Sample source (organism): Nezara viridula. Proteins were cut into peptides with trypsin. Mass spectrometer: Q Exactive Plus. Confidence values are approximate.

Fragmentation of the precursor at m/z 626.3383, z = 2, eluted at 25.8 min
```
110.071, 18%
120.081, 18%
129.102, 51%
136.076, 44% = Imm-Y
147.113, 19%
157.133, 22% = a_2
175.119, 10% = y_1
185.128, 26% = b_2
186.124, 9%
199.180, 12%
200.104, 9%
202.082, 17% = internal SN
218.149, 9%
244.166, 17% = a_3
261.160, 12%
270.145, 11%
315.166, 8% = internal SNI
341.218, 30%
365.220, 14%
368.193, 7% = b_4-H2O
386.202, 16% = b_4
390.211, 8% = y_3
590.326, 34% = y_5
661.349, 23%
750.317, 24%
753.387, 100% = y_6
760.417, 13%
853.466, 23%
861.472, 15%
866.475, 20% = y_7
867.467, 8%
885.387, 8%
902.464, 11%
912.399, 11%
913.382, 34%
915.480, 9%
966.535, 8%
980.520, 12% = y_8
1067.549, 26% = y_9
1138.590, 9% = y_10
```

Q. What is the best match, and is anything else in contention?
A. IASNIYSINTR
Chance of being right: 0.99

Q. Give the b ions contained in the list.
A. b2 and b4.